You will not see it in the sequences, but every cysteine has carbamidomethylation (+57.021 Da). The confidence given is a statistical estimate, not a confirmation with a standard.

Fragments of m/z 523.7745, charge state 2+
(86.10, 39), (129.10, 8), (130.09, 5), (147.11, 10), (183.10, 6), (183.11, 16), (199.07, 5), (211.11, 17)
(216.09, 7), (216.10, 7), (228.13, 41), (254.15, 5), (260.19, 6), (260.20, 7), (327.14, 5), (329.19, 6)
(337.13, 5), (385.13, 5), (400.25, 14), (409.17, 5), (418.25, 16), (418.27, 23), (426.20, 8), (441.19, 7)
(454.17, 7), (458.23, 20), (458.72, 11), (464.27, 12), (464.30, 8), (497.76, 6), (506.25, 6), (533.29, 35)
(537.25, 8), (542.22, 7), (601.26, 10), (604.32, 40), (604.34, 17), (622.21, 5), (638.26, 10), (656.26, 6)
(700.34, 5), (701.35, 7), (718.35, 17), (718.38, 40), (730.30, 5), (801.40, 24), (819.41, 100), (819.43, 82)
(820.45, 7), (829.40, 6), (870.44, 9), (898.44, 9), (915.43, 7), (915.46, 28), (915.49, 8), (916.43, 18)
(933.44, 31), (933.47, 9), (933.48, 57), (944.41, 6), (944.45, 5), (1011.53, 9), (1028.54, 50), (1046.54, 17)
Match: INTNADGTIK
ID confidence: 55%
Other candidates: LNTNADGTIK (confidence 35%); LNTNADGTLK (confidence 5%)
The I/L forms fit the peaks equally well.
Observed mass: 1045.534 Da
Fragment annotation (best match): 147.11 y1; 418.27 y4; 533.29 y5; 604.32 y6; 718.38 y7; 819.43 y8; 933.47 y9; 228.13 b2; 329.19 b3; 129.10 y1-H2O; 130.09 y1-NH3; 400.25 y4-H2O; 701.35 y7-NH3; 801.40 y8-H2O; 915.46 y9-H2O; 916.43 y9-NH3; 458.23 y9-H2O++; 458.72 y9-NH3++; 211.11 b2-NH3; 426.20 b4-NH3; 86.10 imm(L/I)

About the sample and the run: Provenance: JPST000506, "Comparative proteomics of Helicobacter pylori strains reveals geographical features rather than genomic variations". Recorded for this sample: organism: Helicobacter pylori. The enzyme used for digestion was trypsin.